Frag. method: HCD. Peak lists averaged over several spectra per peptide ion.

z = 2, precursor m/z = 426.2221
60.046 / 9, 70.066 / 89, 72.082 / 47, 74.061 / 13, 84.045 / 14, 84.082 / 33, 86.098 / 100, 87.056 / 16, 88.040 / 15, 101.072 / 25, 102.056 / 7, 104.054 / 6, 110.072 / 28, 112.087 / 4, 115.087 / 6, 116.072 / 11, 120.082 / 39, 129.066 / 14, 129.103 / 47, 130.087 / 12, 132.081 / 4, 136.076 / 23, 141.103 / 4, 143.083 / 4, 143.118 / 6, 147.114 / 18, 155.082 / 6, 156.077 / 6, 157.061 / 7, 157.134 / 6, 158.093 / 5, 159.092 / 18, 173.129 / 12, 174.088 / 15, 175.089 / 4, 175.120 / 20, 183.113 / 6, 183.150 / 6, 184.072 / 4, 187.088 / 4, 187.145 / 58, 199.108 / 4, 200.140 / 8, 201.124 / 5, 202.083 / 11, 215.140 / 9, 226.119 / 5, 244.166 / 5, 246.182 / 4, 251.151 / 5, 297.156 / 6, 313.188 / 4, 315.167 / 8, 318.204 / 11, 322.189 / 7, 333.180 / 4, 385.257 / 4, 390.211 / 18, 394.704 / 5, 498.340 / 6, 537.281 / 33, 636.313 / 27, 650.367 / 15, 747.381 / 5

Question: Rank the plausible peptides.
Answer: NSLFSQR
Chance of being right: 0.98

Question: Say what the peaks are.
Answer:
| m/z | ion |
|---|---|
| 60.05 | immonium S |
| 84.05 | immonium Q-NH3 |
| 86.10 | immonium L/I |
| 87.06 | a1 |
| 101.07 | immonium Q |
| 112.09 | immonium R-NH3 |
| 120.08 | immonium F |
| 158.09 | y1-NH3 |
| 174.09 | a2 |
| 175.09 | a2 iso1 |
| 175.12 | y1 |
| 184.07 | b2-H2O |
| 202.08 | b2 |
| 297.16 | b3-H2O |
| 315.17 | b3 |
| 390.21 | y3 |
| 537.28 | y4 |
| 650.37 | y5 |

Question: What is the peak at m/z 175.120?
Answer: m/z 175.120 is due to y1, that is, the last residue (R), charge 1+.

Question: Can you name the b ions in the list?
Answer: b2 and b3.

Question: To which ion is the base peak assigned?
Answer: The identity of the m/z 86.098 peak is immonium L/I: the immonium ion of leucine or isoleucine.

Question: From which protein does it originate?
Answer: Uncharacterized HTH-type transcriptional regulator YdcI (ydcI, P77171), residues 4 to 10.